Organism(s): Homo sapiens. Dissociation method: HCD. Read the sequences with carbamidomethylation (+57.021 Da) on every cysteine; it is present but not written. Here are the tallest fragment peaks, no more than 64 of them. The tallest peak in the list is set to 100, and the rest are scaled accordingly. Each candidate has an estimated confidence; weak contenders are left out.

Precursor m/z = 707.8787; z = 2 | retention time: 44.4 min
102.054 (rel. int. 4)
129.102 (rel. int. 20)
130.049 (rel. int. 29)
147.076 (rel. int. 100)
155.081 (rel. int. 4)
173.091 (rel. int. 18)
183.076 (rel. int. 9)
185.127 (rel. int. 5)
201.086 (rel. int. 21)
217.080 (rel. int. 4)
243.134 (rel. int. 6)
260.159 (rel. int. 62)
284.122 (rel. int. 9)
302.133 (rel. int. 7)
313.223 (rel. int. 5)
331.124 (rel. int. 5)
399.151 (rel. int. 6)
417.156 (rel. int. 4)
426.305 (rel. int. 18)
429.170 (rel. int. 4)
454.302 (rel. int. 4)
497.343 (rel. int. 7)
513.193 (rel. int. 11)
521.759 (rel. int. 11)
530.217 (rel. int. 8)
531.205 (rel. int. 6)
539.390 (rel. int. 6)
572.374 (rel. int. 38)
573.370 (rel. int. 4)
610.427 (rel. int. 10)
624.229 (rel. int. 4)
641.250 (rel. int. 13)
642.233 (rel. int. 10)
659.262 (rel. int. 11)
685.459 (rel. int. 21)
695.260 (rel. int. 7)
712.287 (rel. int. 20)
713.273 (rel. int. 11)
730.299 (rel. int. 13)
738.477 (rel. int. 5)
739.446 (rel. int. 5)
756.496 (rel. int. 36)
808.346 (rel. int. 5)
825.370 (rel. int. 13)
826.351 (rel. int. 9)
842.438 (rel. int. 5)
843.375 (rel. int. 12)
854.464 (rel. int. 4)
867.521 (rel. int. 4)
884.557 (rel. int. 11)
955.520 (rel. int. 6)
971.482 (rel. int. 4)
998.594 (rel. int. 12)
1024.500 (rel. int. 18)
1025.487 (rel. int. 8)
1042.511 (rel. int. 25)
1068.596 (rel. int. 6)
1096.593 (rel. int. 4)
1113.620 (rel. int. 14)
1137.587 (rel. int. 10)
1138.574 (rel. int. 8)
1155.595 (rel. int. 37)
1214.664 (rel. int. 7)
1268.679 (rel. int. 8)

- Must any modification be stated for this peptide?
  No, nothing to report.

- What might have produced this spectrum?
  EATDNQAIKALLQ
How sure: 99%

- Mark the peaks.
  y1+	147.076
y2+	260.159
y5+	572.374
y6+	685.459
y7+	756.496
y8+	884.557
y9+	998.594
y10+	1113.620
y11+	1214.664
b2+	201.086
b3+	302.133
b4+	417.156
b5+	531.205
b6+	659.262
b7+	730.299
b8+	843.375
b9+	971.482
b10+	1042.511
b10++	521.759
b11+	1155.595
b12+	1268.679
y1-NH3+	130.049
y2-NH3+	243.134
y8-NH3+	867.521
y10-NH3+	1096.593
b2-H2O+	183.076
b3-H2O+	284.122
b4-H2O+	399.151
b5-H2O+	513.193
b6-H2O+	641.250
b6-NH3+	642.233
b7-H2O+	712.287
b7-NH3+	713.273
b8-H2O+	825.370
b8-NH3+	826.351
b10-H2O+	1024.500
b10-NH3+	1025.487
b11-H2O+	1137.587
b11-NH3+	1138.574
a1+	102.054
a2+	173.091
int. AI	185.127
int. TD	217.080
int. AIK	313.223
int. TDN	331.124
int. IKAL	426.305
int. DNQA	429.170